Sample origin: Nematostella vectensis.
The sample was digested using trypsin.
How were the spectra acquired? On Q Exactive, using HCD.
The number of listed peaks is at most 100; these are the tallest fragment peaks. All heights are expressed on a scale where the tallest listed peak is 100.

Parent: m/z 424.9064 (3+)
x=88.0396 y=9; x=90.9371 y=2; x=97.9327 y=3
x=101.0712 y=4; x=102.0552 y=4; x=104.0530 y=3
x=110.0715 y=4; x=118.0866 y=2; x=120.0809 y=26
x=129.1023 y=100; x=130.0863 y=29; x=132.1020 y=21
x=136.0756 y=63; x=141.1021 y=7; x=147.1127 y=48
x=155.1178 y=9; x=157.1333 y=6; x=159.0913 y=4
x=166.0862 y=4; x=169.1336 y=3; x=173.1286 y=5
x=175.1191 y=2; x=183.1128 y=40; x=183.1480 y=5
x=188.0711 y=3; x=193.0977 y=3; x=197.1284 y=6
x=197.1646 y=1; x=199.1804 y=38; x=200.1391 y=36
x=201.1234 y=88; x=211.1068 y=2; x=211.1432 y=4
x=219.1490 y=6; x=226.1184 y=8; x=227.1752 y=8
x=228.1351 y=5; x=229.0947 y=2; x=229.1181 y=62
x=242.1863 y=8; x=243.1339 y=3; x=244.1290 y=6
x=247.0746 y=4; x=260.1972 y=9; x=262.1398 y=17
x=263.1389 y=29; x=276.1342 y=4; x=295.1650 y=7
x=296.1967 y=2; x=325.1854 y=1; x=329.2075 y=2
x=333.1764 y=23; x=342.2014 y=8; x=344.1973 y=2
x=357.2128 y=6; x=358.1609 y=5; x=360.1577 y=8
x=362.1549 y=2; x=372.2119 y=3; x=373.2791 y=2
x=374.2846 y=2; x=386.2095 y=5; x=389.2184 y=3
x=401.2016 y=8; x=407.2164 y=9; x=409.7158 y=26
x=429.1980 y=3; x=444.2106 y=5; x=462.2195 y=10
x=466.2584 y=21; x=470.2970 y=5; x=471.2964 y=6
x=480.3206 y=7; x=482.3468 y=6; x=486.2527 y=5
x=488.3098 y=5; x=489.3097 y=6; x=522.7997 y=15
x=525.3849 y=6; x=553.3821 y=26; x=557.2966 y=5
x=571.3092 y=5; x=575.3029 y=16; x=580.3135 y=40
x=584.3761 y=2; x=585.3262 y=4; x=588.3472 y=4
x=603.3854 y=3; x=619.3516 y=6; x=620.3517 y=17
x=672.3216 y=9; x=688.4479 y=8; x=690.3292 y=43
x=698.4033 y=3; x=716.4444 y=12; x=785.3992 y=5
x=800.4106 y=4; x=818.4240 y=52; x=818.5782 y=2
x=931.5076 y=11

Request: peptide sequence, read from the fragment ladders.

Neutral mass 1271.697 Da (precursor m/z 424.9064, 3+).

y series, C-terminal end first, starting from the mass of water plus a proton (19.018):
y1 147.1127: +128.0949 = K
y2 262.1398: +115.0271 = D
y3 333.1764: +71.0366 = A
y4 462.2195: +129.0431 = E
y5 575.3029: +113.0834 = L/I
y6 690.3292: +115.0263 = D
y7 818.4240: +128.0948 = K
y8 931.5076: +113.0836 = L/I
Gap from the last y ion to MH+: 341.20 = a gap that this step does not resolve

b ions: N-terminus first, starting mass one proton (1.007):
b2 229.1181: +228.1108 = a mass that would fit D + L/I, or E + V, or M + P
b3 342.2014: +113.0833 = L/I
b(n) 698.4033: +356.2019 = a gap that this step does not resolve

Partial sequence: [228.1108 Da]LLKDLEADK. Mass does not tell L from I, so L stands for either.

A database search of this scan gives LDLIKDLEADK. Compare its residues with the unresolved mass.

LD weighs 228.111, for the gap of 228.1108.
Peptide mass: 1271.697 Da (calculated).

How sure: 99%
Fragment annotation:
y1-H2O 129.1023
a2 201.1234
b2 229.1181
y7 818.4240
y1 147.1127
y6 690.3292
y10 2+ 580.3135
LI-CO internal 199.1804
y1-NH3 130.0863
y7 2+ 409.7158
y3 333.1764
y8 2+ 466.2584
y2 262.1398
y5 575.3029
y9 2+ 522.7997
y8 931.5076
y4 462.2195
y6-H2O 672.3216
imm D 88.0396
b3 342.2014
IK internal 242.1863
LI internal 227.1752
y7-NH3 2+ 401.2016
y2-H2O 244.1290
IKD internal 357.2128
y4-H2O 444.2106
y10-H2O 2+ 571.3092
KDLE internal 486.2527
DLE internal 358.1609
y5-H2O 557.2966
DLIK internal 470.2970
y7-H2O 800.4106
imm E 102.0552
DLEA internal 429.1980
LE internal 243.1339
b6 698.4033
b2-H2O 211.1068